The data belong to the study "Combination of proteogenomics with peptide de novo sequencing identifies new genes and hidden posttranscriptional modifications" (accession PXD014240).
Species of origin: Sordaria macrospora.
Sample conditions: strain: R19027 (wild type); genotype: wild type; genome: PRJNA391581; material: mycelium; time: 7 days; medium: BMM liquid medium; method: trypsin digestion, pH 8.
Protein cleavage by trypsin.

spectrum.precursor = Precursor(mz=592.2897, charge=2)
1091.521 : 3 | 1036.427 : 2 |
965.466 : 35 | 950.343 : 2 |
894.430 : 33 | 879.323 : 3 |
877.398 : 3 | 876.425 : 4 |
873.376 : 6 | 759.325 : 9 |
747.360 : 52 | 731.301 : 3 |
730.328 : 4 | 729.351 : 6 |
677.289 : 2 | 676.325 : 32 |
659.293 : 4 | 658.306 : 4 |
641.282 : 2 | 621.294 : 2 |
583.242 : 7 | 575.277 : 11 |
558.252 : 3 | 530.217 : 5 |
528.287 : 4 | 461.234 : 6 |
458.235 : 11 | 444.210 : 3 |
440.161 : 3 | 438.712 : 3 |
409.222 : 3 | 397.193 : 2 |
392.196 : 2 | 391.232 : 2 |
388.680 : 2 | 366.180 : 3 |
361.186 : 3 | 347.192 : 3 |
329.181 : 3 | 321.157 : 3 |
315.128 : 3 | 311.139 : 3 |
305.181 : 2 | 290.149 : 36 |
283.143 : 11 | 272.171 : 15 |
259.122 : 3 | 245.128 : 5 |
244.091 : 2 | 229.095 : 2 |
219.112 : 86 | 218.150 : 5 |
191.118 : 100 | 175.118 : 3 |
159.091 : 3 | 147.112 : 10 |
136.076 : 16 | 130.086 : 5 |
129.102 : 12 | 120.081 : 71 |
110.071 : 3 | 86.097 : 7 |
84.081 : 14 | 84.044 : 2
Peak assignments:
191.118 → a2
219.112 → b2
120.081 → immonium F
747.360 → y7
290.149 → b3
965.466 → y9
894.430 → y8
676.325 → y6
84.081 → immonium K-NH3
129.102 → y1-H2O
575.277 → y5
147.112 → y1
461.234 → y4
729.351 → y7-H2O
218.150 → y2
130.086 → y1-NH3
876.425 → y8-H2O
730.328 → y7-NH3
659.293 → y6-NH3
438.712 → y8-H2O++
877.398 → y8-NH3
444.210 → y4-NH3
558.252 → y5-NH3
329.181 → y3-H2O
366.180 → int. FAF
315.128 → int. NEA
347.192 → y3
244.091 → int. NE
84.044 → immonium E-H2O
229.095 → int. NN
Leading candidate: AFAFATNNEAK (secure)
PTMs: none
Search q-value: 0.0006
Protein: Uncharacterized protein (SMACR_01267, A0A8S9A063)
Protein positions: 199-209
Taxon: Sordaria macrospora
Order not fixed by the main ion series: A1-F2